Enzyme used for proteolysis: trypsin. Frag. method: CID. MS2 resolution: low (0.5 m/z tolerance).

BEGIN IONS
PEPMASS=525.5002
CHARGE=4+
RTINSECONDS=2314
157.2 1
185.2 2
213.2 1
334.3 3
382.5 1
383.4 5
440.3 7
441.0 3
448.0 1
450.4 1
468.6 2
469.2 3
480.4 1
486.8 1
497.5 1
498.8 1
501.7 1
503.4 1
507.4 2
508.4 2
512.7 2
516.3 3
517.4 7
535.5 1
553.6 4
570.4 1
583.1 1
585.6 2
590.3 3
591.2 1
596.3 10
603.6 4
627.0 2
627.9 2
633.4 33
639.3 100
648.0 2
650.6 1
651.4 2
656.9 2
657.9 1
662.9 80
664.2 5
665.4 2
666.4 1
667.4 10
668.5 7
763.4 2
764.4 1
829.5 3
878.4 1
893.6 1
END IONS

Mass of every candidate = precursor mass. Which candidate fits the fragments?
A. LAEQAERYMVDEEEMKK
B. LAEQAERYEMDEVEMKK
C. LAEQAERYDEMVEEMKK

C, sequence LAEQAERYDEMVEEMKK. The b and y ions that match come to 11 for A, 14 for B and 17 for C.

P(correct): 0.99
What each peak is:
185.2 b2
517.4 y4-H2O
596.3 y14+++
603.6 b10++
639.3 y15+++
651.4 y10++
662.9 y16+++
664.2 y5
763.4 y6
764.4 y6 M+1
829.5 y13++